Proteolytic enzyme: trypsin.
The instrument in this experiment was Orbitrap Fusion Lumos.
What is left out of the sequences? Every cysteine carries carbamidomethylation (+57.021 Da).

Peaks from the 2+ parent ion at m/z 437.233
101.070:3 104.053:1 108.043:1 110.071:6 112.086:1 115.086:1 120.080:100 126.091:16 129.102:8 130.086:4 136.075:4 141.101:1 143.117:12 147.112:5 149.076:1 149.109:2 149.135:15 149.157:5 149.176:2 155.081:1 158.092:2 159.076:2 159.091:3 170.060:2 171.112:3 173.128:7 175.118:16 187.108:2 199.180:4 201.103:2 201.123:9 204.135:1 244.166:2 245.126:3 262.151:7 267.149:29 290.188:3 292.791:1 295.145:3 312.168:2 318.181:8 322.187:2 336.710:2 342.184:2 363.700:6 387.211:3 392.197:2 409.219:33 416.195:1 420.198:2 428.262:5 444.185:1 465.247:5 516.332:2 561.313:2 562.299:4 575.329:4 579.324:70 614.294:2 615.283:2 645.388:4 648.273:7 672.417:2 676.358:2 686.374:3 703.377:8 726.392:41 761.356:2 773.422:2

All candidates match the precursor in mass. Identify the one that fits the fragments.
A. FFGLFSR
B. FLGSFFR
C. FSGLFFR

A; FFGLFSR.

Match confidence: fairly high, 95%
Fragment matches: 175.118 y1 | 262.151 y2 | 409.219 y3 | 579.324 y5 | 726.392 y6 | 363.700 y6 2+ | 295.145 b2 | 465.247 b4 | 158.092 y1-NH3 | 245.126 y2-NH3 | 392.197 y3-NH3 | 561.313 y5-H2O | 562.299 y5-NH3 | 267.149 a2 | 143.117 internal GL-CO | 171.112 internal GL | 318.181 internal FGL | 112.086 immonium R-NH3 | 120.080 immonium F